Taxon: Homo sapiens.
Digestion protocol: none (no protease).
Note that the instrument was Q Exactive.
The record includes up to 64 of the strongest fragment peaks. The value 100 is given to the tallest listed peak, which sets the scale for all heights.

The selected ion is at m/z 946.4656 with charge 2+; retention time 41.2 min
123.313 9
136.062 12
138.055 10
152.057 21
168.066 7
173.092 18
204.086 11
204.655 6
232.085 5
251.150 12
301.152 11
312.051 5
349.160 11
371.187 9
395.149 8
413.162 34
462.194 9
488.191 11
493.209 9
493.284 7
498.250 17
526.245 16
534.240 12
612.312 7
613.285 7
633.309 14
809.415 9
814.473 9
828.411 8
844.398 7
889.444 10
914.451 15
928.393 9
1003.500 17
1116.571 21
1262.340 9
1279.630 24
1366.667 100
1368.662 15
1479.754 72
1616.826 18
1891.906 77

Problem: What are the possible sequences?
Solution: M[Oxidation]QHISYLNSRQFPTPG - 99%

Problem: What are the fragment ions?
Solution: 173.092 [y2] | 371.187 [y4] | 889.444 [y8] | 1003.500 [y9] | 1116.571 [y10] | 1279.630 [y11] | 1366.667 [y12] | 1479.754 [y13] | 1616.826 [y14] | 413.162 [b3] | 526.245 [b4] | 613.285 [b5] | 349.160 [b3-CH4SO] | 395.149 [b3-H2O] | 498.250 [a4] | 1891.906 [precursor] | 251.150 [HI internal]